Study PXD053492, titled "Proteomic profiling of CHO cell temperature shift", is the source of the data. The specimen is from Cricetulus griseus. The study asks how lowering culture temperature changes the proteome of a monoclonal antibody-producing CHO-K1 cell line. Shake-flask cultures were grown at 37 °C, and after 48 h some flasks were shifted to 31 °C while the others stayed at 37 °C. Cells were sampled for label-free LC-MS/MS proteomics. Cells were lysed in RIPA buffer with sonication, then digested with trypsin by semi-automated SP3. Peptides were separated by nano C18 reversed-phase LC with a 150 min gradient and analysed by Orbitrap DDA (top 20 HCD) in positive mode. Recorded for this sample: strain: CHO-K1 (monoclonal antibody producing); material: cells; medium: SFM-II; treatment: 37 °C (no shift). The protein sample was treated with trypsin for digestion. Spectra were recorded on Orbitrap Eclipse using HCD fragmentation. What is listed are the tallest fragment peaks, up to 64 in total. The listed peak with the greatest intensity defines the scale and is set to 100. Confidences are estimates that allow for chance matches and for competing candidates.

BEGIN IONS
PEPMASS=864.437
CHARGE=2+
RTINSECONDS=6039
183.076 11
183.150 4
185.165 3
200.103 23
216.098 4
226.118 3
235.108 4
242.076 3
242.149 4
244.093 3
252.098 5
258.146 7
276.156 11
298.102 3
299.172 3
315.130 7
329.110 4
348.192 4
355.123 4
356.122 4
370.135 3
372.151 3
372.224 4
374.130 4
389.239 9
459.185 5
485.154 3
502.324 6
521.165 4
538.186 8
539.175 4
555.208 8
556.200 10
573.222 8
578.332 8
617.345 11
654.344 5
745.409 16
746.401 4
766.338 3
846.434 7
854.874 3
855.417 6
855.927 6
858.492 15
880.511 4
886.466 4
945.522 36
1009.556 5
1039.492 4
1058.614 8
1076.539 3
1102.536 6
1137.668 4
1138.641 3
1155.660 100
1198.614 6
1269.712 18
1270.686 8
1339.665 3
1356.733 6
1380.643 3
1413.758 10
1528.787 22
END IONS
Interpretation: AQDGSNPLSLQDLIEK [99%]
Calculated mass: 1726.8737 Da; Bond coverage: 13 of 15
Peak annotations: 183.076 [b2-NH3] | 200.103 [b2] | 216.098 [internal QD-CO] | 242.149 [internal LQ] | 244.093 [internal QD] | 258.146 [y2-H2O] | 276.156 [y2] | 298.102 [b3-NH3] | 315.130 [b3] | 355.123 [b4-NH3] | 372.151 [b4] | 374.130 [internal DGSN] | 389.239 [y3] | 459.185 [b5] | 502.324 [y4] | 555.208 [b6-H2O] | 556.200 [b6-NH3] | 573.222 [b6] | 578.332 [y10++] | 617.345 [y5] | 654.344 [internal PLSLQD] | 745.409 [y6] | 766.338 [b8-NH3] | 855.927 [precursor-NH3++] | 858.492 [y7] | 945.522 [y8] | 1058.614 [y9] | 1138.641 [y10-NH3] | 1155.660 [y10] | 1269.712 [y11] | 1339.665 [b13] | 1356.733 [y12] | 1413.758 [y13] | 1528.787 [y14]